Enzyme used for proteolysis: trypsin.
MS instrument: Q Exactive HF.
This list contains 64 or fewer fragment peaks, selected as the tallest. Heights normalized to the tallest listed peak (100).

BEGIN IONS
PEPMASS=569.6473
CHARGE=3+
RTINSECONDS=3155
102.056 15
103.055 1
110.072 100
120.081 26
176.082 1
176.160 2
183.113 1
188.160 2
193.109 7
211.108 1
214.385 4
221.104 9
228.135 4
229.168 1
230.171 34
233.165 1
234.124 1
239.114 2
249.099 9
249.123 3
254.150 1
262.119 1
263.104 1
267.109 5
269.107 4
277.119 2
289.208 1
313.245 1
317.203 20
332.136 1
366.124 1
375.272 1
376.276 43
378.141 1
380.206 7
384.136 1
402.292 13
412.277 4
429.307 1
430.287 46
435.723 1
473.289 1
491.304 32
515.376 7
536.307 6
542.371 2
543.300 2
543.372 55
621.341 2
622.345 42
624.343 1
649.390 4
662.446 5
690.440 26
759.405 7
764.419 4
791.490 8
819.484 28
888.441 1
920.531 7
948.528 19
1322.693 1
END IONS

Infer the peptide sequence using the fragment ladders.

The precursor's neutral mass is 1705.920 Da, given m/z 569.6473 and charge 3+.

We read the y series from the C-terminus, starting from water plus a proton (19.018):
y1 376.276: +357.258 = K(+229.16)
y2 491.304: +115.028 = D
y3 622.345: +131.041 = M
y4 759.405: +137.060 = H
y5 888.441: +129.036 = E
Interval from the last y ion to the full peptide (MH+): 818.49 = a gap (residues unknown)

b series, read from the N-terminus, beginning at a proton (1.007):
b1 317.203: +316.196 = S with the terminal +229.16
b2 430.287: +113.084 = L/I
b3 543.372: +113.085 = L/I
b4 690.440: +147.068 = F
b5 819.484: +129.044 = E
b6 948.528: +129.044 = E

The spectrum is assigned to [+229.1629]-SIIFEEHMDK[+229.1629], calculated mass 1705.911 Da. Note that the steps do not separate L from I.

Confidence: very high
Peaks accounted for: 102.06 immonium E, 110.07 immonium H, 120.08 immonium F, 230.17 cleaved tag, 239.11 int(EH-CO), 249.10 int(EH-H2O), 249.12 int(FE-CO), 267.11 int(EH), 269.11 int(HM), 277.12 int(FE), 289.21 a1, 317.20 b1, 376.28 y1, 380.21 y4++, 384.14 int(HMD), 402.29 a2, 412.28 b2-H2O, 430.29 b2, 435.72 y5-H2O++, 473.29 y2-H2O, 491.30 y2, 515.38 a3, 543.30 b7++, 543.37 b3, 622.35 y3, 662.45 a4, 690.44 b4, 759.41 y4, 791.49 a5, 819.48 b5, 888.44 y5, 920.53 a6, 948.53 b6